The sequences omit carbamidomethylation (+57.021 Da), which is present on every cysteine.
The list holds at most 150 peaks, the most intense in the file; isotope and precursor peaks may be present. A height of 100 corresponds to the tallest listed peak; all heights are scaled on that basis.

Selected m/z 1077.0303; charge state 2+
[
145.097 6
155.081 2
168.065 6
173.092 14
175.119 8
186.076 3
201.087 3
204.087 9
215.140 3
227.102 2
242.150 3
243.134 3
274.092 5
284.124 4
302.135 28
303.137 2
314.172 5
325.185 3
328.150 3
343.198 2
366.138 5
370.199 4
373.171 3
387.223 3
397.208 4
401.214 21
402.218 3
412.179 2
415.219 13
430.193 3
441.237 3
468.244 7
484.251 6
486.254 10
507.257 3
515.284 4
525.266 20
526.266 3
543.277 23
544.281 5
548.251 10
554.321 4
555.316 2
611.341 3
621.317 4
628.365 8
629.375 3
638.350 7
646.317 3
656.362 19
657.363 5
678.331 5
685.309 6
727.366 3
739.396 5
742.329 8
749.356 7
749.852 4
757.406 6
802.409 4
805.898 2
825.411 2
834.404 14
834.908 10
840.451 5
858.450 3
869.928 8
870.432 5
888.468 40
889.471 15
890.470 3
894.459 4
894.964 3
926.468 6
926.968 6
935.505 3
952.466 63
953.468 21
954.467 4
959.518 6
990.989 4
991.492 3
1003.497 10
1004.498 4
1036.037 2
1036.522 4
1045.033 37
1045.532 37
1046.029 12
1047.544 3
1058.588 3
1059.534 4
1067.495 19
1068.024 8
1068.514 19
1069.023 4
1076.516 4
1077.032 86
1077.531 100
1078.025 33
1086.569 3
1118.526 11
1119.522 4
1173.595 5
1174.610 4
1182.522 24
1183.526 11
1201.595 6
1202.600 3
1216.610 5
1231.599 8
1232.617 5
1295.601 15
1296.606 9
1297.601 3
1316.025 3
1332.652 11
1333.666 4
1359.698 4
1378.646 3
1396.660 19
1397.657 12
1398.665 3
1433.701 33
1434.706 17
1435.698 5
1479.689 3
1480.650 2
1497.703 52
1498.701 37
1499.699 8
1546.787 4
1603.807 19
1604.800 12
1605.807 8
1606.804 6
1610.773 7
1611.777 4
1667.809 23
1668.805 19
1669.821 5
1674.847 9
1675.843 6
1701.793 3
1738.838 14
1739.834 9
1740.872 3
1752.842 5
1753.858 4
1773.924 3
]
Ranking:
#1 TAELAGITTLDDPLGHM(+15.99)PER, near certain
Formula: C91H149N25O33S; Mass error: -0.5 ppm; Intensity explained: 90%; Bonds covered: 16 of 19; Source protein: Myeloid differentiation primary response protein MyD88 (MYD88, Q99836); Order not fixed by the main ion series: T1-A2, P13-L14, P18-E19
Fragment ions: 145.097 [a2], 155.081 [b2-18], 173.092 [b2], 175.119 [y1], 201.087 [internal-AE], 215.140 [internal-IT], 227.102 [internal-PE], 242.150 [internal-LAG], 243.134 [internal-EL], 284.124 [b3-18], 302.135 [b3], 303.137 [b3 13C], 314.172 [internal-AEL], 343.198 [internal-AGIT], 387.223 [a4], 397.208 [b4-18], 401.214 [y3], 402.218 [y3 13C], 415.219 [b4], 468.244 [b5-18], 484.251 [y4-64], 486.254 [b5], 515.284 [a6], 525.266 [b6-18], 526.266 [b6-18 13C], 543.277 [b6], 544.281 [b6 13C], 548.251 [y4], 628.365 [a7], 638.350 [b7-18], 656.362 [b7], 657.363 [b7 13C], 678.331 [y6-64], 685.309 [y5], 739.396 [b8-18], 742.329 [y6], 749.356 [y13(2+)], 749.852 [y13(2+) 13C], 757.406 [b8], 802.409 [y15-64(2+)], 805.898 [y14(2+)], 834.404 [y15(2+)], 834.908 [y15(2+) 13C], 840.451 [b9-18], 858.450 [b9], 869.928 [y16(2+)], 870.432 [y16(2+) 13C], 888.468 [y8-64], 889.471 [y8-64 13C], 890.470 [y8-64 13C2], 926.468 [y17(2+)], 926.968 [y17(2+) 13C], 952.466 [y8], 953.468 [y8 13C], 954.467 [y8 13C2], 990.989 [y18(2+)], 991.492 [y18(2+) 13C], 1003.497 [y9-64], 1004.498 [y9-64 13C], 1045.033 [parent-64(2+)], 1045.532 [parent-64(2+) 13C], 1046.029 [parent-64(2+) 13C2], 1067.495 [y9], 1068.024 [parent-18(2+)], 1068.514 [parent-17(2+)], 1069.023 [parent-17(2+) 13C], 1077.032 [parent(2+)], 1077.531 [parent(2+) 13C], 1078.025 [parent(2+) 13C2], 1086.569 [b11], 1118.526 [y10-64], 1119.522 [y10-64 13C], 1173.595 [a12], 1182.522 [y10], 1183.526 [y10 13C], 1201.595 [b12], 1202.600 [b12 13C], 1231.599 [y11-64], 1295.601 [y11], 1296.606 [y11 13C], 1297.601 [y11 13C2], 1332.652 [y12-64], 1333.666 [y12-64 13C], 1378.646 [y12-18], 1396.660 [y12], 1397.657 [y12 13C], 1398.665 [y12 13C2], 1433.701 [y13-64], 1434.706 [y13-64 13C], 1435.698 [y13-64 13C2], 1479.689 [y13-18], 1497.703 [y13], 1498.701 [y13 13C], 1499.699 [y13 13C2], 1546.787 [y14-64], 1603.807 [y15-64], 1604.800 [y15-64 13C], 1605.807 [y15-64 13C2], 1606.804 [y15-64 13C3], 1610.773 [y14], 1611.777 [y14 13C], 1667.809 [y15], 1668.805 [y15 13C], 1669.821 [y15 13C2], 1674.847 [y16-64], 1675.843 [y16-64 13C], 1738.838 [y16], 1739.834 [y16 13C], 1752.842 [b17], 1753.858 [b17 13C]

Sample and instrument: Species: Homo sapiens. Recorded for this sample: strain: HEK293T; material: virus-like particles; genotype: GAG-MYD88 bait. The protease here was trypsin. How were the ions fragmented? By HCD.